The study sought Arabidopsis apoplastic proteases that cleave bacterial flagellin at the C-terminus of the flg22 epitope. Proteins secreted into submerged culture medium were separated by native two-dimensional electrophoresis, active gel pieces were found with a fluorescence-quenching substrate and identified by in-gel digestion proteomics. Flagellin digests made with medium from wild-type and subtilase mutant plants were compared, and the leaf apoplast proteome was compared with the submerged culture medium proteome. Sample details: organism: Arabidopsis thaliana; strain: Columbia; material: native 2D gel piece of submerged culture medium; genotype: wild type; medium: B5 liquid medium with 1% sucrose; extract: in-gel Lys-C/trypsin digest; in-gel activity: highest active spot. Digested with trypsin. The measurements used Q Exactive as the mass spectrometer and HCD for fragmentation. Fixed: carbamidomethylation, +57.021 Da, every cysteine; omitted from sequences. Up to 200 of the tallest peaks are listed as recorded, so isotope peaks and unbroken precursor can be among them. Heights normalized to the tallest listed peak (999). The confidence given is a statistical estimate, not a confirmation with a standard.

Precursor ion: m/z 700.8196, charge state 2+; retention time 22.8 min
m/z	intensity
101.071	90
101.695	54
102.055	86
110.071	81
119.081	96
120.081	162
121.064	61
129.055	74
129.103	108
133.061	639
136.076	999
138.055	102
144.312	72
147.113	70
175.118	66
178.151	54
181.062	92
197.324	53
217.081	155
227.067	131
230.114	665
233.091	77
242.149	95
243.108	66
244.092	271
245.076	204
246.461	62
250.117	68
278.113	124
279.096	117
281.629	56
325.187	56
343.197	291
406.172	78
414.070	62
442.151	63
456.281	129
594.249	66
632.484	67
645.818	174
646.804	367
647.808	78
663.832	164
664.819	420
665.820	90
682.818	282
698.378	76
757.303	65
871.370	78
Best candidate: TQILQNYYDEN
Confidence: 0.85
Not ruled out: TQLLQNYYDEN (prob. 0.10)
Formula: C61H89N15O23; Theoretical neutral mass: 1399.6256 Da; Matched intensity: 53%; Backbone bonds with an ion: 5 of 10; Order not fixed by the main ion series: T1-Q2, Q5-N6, Y7-E10
Peaks accounted for for the first candidate:
133.06  y1
230.11  b2
343.20  b3
456.28  b4
698.38  b6
244.09  y2-18
245.08  y2-17
325.19  b3-18
242.15  QI internal
243.11  QN internal
250.12  NY-28 internal
278.11  NY internal
279.10  YD internal
406.17  QNY internal
101.07  immonium Q
102.06  immonium E
136.08  immonium Y